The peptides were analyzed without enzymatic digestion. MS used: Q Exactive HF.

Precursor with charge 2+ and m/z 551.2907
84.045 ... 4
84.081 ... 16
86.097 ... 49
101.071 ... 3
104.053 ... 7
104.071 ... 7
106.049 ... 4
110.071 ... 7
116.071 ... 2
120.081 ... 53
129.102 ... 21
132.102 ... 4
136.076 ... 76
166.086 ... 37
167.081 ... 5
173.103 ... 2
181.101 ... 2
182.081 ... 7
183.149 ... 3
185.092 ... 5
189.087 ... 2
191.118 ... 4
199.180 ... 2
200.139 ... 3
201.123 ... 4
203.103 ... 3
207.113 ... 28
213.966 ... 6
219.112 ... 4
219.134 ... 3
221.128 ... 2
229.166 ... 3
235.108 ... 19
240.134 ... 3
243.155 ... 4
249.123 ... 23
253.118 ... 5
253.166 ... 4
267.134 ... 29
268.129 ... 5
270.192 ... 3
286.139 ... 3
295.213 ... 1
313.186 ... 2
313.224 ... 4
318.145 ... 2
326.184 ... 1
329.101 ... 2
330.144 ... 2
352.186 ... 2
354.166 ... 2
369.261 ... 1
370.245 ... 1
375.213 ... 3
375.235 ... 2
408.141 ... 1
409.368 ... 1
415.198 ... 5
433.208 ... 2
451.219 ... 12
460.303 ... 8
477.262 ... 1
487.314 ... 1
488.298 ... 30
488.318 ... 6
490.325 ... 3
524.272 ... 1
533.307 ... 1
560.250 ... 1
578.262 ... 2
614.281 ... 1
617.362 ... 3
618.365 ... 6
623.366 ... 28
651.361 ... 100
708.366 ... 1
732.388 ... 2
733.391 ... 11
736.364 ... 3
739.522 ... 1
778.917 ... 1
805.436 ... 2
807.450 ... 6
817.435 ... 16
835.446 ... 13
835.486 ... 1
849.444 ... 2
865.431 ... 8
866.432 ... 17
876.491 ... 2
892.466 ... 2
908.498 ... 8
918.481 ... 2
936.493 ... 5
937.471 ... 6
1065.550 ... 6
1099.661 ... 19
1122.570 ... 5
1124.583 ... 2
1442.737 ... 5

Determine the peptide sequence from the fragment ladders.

Precursor neutral mass is 1100.567 Da (m/z 551.2907, charge state 2+).

y ions, from the C-terminus, starting at water plus a proton (19.018):
y1 166.086: +147.068 = F
y2 267.134: +101.048 = T
y3 354.166: +87.032 = S
y4 451.219: +97.053 = P
y5 614.281: +163.062 = Y
Difference between MH+ and the last y ion: 487.29 = a gap that this step does not resolve

b-ion series, N-terminus onward, starting at 1.007 (a proton):
b? 375.213: +374.206 = a gap that this step does not resolve
b? 488.298: +113.085 = L/I
b? 651.361: +163.063 = Y
b? 835.446: +184.085 = perhaps P + S (order unknown)
b? 936.493: +101.047 = T
Delta mass, final b ion to full peptide (MH+ minus water): 147.07 = F

These singly charged ions give only part of the sequence: [374.206 Da]LYPSTF. I and L are not distinguished.

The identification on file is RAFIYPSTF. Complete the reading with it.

RAF accounts for the 374.206 gap (calc. 374.207).
The whole peptide comes to 1100.565 Da, against 1100.567 measured.

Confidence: 99%
Fragment ions:
m/z 651.361: b5+
m/z 136.076: Y immonium
m/z 120.081: F immonium
m/z 86.097: L/I immonium
m/z 166.086: y1+
m/z 488.298: b4+
m/z 267.134: y2+
m/z 623.366: a5+
m/z 249.123: y2-H2O+
m/z 817.435: b7-H2O+
m/z 835.446: b7+
m/z 451.219: y4+
m/z 908.498: a8+
m/z 460.303: a4+
m/z 807.450: a7+
m/z 936.493: b8+
m/z 185.092: internal PS
m/z 167.081: internal PS-H2O
m/z 268.129: internal PST-H2O
m/z 191.118: internal AF-CO
m/z 219.112: internal AF
m/z 375.213: b3+
m/z 286.139: internal PST
m/z 433.208: y4-H2O+
m/z 189.087: internal ST
m/z 918.481: b8-H2O+
m/z 354.166: y3+
m/z 326.184: b5++
m/z 614.281: y5+